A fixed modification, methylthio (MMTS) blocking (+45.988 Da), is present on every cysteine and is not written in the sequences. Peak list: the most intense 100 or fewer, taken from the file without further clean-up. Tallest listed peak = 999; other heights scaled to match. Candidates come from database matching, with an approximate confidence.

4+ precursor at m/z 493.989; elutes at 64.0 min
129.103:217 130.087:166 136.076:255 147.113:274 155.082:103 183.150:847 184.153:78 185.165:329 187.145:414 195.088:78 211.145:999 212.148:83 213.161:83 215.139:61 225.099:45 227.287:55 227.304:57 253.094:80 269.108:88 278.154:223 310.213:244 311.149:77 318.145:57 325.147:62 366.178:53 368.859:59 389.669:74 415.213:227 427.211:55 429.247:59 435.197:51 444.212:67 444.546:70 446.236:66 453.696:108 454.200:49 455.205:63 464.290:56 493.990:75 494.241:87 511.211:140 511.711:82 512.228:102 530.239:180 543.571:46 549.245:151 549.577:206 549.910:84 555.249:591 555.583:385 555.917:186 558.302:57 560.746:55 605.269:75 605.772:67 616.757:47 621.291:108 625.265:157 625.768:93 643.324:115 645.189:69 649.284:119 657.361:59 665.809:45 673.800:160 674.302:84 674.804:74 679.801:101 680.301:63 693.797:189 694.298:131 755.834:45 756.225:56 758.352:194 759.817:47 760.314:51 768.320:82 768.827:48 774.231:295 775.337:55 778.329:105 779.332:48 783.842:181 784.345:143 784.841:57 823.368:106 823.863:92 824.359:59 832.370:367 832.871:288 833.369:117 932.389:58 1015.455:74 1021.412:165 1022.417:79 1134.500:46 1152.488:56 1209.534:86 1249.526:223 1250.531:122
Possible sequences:
* PLVPGYHGHEQDIDHMK 99%
Elemental formula: C87H129N25O26S
Precursor neutral mass: 1971.927 Da
Order not shown by the fragments: P1-L2, G8-H9, E10-Q11
Assigned peaks: 211.145: b2, 183.150: a2, 555.249: y14^3+, 555.583: y14^3+ iso1, 832.370: y14^2+, 185.165: internal LV-28, 832.871: y14^2+ iso1, 147.113: y1, 136.076: Y immonium, 310.213: b3, 415.213: y3, 278.154: y2, 129.103: y1-18, 758.352: y6, 555.917: y14^3+ iso2, 783.842: y13^2+, 530.239: y4, 130.087: y1-17, 673.800: y11^2+, 784.345: y13^2+ iso1, 649.284: internal PGYHGH, 833.369: y14^2+ iso2, 643.324: y5, 823.368: y14-18^2+, 155.082: internal PG, 512.228: y4-18, 823.863: y14-18^2+ iso1, 269.108: internal HM, 494.241: prec^4+ iso1, 1209.534: y10, 674.302: y11^2+ iso1, 213.161: internal LV, 212.148: b2 iso1, 253.094: internal DH, 195.088: internal HG, 184.153: a2 iso1, 493.990: prec^4+, 605.269: y10^2+, 1015.455: y8, 674.804: y11^2+ iso2, 444.546: b12^3+ iso1, 444.212: b12^3+, 605.772: y10^2+ iso1, 455.205: internal PGYH, 824.359: y14-18^2+ iso2, 318.145: internal PGY, 784.841: y13^2+ iso2, 464.290: b5, 775.337: y13-17^2+, 366.178: internal IDH, 435.197: y7-17^2+, 1134.500: y9-18, 665.809: b12^2+, 225.099: internal DH-28

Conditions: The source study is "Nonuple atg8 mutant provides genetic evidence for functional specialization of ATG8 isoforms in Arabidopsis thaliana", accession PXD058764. Sample organism: Arabidopsis thaliana. Sample details: strain: Col-0; material: seedlings, 7-day-old; extract: streptavidin pull-down of biotinylated proteins, on-bead trypsin digest. Proteins were proteolysed with trypsin. Mass spectrometer: Orbitrap Exploris 480. Fragmentation method: HCD.